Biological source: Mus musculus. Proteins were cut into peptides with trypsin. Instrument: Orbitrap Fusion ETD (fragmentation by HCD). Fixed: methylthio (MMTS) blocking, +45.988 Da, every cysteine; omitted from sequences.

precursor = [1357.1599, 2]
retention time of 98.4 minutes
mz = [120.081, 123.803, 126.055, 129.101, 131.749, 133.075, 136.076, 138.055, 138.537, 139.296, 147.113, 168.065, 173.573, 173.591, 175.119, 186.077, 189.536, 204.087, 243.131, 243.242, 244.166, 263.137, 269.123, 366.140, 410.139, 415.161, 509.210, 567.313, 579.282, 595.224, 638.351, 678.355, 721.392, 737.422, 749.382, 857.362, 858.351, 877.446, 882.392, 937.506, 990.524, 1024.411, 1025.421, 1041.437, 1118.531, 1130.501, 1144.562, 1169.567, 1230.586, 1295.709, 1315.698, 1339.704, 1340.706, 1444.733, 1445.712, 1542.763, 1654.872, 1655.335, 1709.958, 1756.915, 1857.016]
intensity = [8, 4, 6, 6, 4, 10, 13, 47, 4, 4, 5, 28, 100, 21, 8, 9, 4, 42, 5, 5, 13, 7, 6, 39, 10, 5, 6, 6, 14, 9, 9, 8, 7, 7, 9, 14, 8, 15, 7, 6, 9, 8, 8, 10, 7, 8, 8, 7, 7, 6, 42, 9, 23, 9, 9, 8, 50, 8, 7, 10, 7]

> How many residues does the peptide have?
24 amino acid residues.

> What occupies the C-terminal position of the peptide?
Lysine, symbol K.

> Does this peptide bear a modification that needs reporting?
No, none to report.

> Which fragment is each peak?
129.101 = y1-H2O | 136.076 = Imm-Y | 147.113 = y1 | 263.137 = b2 | 410.139 = int YMD | 509.210 = b4 | 567.313 = int PEVIQ | 579.282 = y5 | 638.351 = int PEVIQA | 678.355 = y6 | 749.382 = y7 | 857.362 = b7 | 877.446 = y8 | 990.524 = y9 | 1041.437 = b9-H2O | 1315.698 = y12 | 1444.733 = y13 | 1654.872 = y15

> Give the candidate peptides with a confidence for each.
VYMDYNATTPLEPEVIQAVTEAMK (99%)